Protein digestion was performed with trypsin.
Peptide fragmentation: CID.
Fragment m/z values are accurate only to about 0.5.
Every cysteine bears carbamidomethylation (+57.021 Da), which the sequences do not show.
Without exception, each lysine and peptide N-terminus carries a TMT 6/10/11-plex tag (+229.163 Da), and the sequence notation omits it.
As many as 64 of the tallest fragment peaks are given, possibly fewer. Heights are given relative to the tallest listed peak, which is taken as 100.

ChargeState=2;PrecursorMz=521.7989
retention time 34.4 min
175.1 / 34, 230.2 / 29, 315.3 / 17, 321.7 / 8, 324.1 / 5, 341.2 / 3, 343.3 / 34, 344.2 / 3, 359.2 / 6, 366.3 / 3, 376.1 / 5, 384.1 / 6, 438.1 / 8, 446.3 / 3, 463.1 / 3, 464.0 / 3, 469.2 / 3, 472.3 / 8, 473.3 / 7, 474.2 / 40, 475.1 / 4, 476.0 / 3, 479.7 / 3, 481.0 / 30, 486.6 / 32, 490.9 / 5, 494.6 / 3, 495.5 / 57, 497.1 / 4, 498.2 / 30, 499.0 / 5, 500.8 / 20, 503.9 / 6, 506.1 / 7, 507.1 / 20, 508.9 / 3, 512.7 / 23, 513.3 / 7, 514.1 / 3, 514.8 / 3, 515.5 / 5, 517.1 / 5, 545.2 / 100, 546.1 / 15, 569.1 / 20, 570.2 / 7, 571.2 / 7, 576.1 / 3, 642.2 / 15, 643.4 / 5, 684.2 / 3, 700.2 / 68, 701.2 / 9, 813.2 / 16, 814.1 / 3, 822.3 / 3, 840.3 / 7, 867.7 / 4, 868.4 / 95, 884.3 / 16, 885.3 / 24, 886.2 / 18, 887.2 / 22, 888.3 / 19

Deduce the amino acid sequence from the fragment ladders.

The uncharged mass of the precursor at m/z 521.7989 (2+) is 1041.583 Da.

Beginning at water plus a proton (19.018), read the y ions from the C-terminus:
y1 175.1: +156.1 = R
y(n) 498.2: +323.1 = tentatively C(+57.02) + Y, or H + W, order unknown
y(n) 569.1: +70.9 = A
y(n) 700.2: +131.1 = M
Difference between MH+ and the last y ion: 342.4 = L/I with the terminal +229.16

b series, reading in from the N-terminus, initial value a proton (1.007):
b1 343.3: +342.3 = L/I with the terminal +229.16
b2 474.2: +130.9 = M
b3 545.2: +71.0 = A
b4 642.2: +97.0 = P
b6 868.4: +226.2 = tentatively E + P, or L/I + L/I, order unknown
(MH+ - H2O) less the final b ion: 156.2 = R

Sequence with mass gaps: LMAP{226.2}R. L is written for L/I.

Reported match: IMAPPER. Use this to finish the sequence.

The gap of 226.2 is PE, calculated 226.095.
Peptide mass: 1041.584 Da (calculated).

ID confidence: 95%
What each peak is:
| m/z | ion |
|---|---|
| 175.1 | y1 |
| 498.2 | y4 |
| 569.1 | y5 |
| 700.2 | y6 |
| 343.3 | b1 |
| 474.2 | b2 |
| 545.2 | b3 |
| 642.2 | b4 |
| 868.4 | b6 |
| 384.1 | y3-NH3 |
| 446.3 | a2 |
| 512.7 | precursor-H2O++ |
| 475.1 | b2 13C |
| 499.0 | y4 13C |
| 546.1 | b3 13C |
| 570.2 | y5 13C |
| 643.4 | b4 13C |
| 701.2 | y6 13C |